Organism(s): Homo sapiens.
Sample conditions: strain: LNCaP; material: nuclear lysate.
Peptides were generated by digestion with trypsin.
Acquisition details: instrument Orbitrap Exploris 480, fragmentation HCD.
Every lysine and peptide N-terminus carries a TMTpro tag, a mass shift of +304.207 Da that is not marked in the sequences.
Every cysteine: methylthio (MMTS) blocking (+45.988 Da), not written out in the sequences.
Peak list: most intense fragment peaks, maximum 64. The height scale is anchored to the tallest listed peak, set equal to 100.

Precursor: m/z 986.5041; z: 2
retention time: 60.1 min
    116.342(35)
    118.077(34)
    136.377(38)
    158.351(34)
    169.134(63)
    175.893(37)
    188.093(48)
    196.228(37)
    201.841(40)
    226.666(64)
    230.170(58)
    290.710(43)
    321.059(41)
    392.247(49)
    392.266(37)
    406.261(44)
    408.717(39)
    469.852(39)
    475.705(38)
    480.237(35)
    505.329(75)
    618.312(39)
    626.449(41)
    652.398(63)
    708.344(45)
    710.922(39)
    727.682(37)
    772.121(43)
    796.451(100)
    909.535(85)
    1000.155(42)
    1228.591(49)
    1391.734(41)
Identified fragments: {"618.312": "y(6)", "392.247": "b(1) +S", "505.329": "b(2) +I", "652.398": "b(3) +F", "796.451": "b(5) +SG", "909.535": "b(6) +I"}
Top candidate: SIFSGIGSTAEPVSQST
Posterior probability: 75%
Could also be: none of these, 25%
Observed mass: 1970.994 Da